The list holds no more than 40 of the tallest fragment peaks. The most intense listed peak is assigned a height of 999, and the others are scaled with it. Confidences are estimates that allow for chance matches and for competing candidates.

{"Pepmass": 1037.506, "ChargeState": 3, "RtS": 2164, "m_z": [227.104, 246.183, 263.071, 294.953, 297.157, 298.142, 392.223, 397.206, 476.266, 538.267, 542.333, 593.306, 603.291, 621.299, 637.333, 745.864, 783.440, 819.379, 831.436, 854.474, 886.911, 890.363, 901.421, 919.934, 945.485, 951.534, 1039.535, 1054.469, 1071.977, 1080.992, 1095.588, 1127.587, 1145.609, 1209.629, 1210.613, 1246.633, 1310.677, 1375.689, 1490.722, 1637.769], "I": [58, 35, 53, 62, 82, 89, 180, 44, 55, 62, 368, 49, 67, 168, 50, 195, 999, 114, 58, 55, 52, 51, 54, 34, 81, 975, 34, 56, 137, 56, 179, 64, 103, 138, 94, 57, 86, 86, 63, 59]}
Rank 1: PEAVSHPLNTVTEDM[+15.9949]YTNGSPAPGSPAQVK, 0.99
Chemical formula: C133H208N36O48S
Measured neutral mass: 3109.496 Da
Ion assignments: 227.10 b2, 246.18 y2, 263.07 internal-DM[+15.9949], 297.16 internal-PAQ, 298.14 b3, 392.22 y8²⁺, 397.21 b4, 476.27 y10²⁺, 538.27 internal-PGSPAQ, 542.33 y5, 593.31 a6, 603.29 b6-H2O, 621.30 b6, 745.86 b14²⁺, 783.44 y8, 819.38 b15²⁺, 831.44 b8, 854.47 y9, 945.49 b9, 951.53 y10, 1071.98 b20-NH3²⁺, 1095.59 y12, 1127.59 b11-H2O, 1145.61 b11, 1209.63 y13, 1246.63 b12, 1310.68 y14, 1375.69 b13, 1490.72 b14, 1637.77 b15

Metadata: Organism: Homo sapiens. The protease here was trypsin. The technique used to fragment the peptides was HCD.